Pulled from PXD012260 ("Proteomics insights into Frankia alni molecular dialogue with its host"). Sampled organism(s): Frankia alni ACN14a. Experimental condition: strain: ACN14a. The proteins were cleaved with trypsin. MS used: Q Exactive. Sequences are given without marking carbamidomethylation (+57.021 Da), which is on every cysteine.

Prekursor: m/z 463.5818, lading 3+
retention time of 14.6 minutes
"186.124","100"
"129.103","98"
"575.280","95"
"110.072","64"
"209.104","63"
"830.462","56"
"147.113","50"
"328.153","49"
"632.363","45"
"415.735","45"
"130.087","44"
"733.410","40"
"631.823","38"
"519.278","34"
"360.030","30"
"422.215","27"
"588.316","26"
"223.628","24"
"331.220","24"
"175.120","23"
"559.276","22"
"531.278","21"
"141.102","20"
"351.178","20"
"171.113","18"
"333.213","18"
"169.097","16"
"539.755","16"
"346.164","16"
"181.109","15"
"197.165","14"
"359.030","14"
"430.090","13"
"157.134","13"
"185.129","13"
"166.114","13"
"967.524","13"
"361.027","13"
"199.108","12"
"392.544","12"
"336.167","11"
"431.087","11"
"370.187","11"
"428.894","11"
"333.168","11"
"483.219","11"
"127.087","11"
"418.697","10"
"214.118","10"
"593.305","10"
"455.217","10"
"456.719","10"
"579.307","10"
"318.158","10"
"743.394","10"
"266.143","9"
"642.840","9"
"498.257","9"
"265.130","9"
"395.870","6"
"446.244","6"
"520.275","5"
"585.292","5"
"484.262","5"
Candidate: NVHAHPTLGESVK, probability 99%
Chemical formula: C60H97N19O19; Theoretical neutral mass: 1387.7208 Da; Precursor error: +2.0 ppm; Explained intensity: 62%; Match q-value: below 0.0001; Protein: Dihydrolipoyl dehydrogenase (lpd, Q0RJR2); Organism: Frankia alni
Fragment assignments:
110.072: imm. H
129.103: y1-H2O
130.087: y1-NH3
147.113: y1
171.113: internal-LG
181.109: internal-HA-CO
186.124: a2
199.108: internal-PT
209.104: internal-HA
214.118: b2
318.158: internal-HPT-H2O
333.168: b3-H2O
333.213: y3
336.167: internal-HPT
346.164: internal-HAH
351.178: b3
370.187: b7-H2O^2
392.544: y11^3
415.735: y8^2
422.215: b4
484.262: y9^2
498.257: internal-PTLGE
519.278: y5
531.278: a5
559.276: b5
579.307: y11-H2O^2
585.292: internal-PTLGES
588.316: y11^2
632.363: y6
733.410: y7
830.462: y8
967.524: y9